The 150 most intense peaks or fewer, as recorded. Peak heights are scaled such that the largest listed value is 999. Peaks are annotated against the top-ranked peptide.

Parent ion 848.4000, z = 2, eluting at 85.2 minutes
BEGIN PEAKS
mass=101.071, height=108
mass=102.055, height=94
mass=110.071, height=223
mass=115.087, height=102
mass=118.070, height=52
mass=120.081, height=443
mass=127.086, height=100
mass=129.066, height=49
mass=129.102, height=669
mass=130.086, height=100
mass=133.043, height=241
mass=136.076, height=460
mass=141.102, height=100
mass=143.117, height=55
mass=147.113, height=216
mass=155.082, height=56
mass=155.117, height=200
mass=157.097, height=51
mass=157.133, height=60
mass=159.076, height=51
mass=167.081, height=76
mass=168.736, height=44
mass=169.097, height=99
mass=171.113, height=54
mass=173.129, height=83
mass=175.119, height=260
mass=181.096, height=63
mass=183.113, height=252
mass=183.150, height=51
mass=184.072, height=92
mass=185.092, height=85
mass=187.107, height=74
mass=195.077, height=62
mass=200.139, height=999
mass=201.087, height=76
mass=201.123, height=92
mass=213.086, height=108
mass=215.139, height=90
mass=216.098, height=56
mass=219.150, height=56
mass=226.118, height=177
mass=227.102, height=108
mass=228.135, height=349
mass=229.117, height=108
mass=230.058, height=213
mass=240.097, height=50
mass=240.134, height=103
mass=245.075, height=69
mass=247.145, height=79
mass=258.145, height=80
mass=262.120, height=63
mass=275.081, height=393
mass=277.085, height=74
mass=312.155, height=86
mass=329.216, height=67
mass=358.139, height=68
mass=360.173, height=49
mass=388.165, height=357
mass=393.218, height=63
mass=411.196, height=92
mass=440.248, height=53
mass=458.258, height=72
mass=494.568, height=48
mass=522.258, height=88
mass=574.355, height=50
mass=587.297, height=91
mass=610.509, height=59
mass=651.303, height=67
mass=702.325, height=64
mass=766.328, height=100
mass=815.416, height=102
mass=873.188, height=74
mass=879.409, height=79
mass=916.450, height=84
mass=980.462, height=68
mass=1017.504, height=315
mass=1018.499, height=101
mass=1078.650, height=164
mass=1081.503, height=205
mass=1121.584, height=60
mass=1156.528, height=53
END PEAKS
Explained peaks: y1 +K (147.113); y3 +M(ox)V (393.218); y4 +E (522.258); y5 +E (651.303); y6 +D (766.328); y7 +L (879.409); y8 +T (980.462); y9 +T (1081.503); b2 +NI (228.135); b3 +C(cam) (388.165); y1-H2O (129.102); y1-NH3 (130.086); y3-CH4SO (329.216); y4-CH4SO (458.258); y6-CH4SO (702.325); y7-CH4SO (815.416); y9-CH4SO (1017.504); b10-H2O (1156.528); a2 (200.139); a3 (360.173); imm. E (102.055); imm. C(cam) (133.043); y9-CH4SO isotope (1018.499)
Rank 1: NIC(cam)NITTLDEEM(ox)VK
Conf.: 99%
Precursor mass error: -0.0 ppm | Matched intensity: 42% | Cleavages seen: 10 of 13 | From protein: Sacsin (SACS, Q9NZJ4) | Protein positions: 3754-3767 | Organism: Homo sapiens | Measured neutral mass: 1694.785 Da | Residues whose order the peaks leave open: N1-I2, N4-I5, M12-V13

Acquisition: Source species: Homo sapiens. The sample: strain: primary human umbilical vein endothelial cells (HUVEC); material: cells; extract: nuclear protein fraction; treatment: untreated control; method: Q Exactive, data-dependent label-free. Cleavage enzyme: trypsin. Precursors were fragmented using HCD.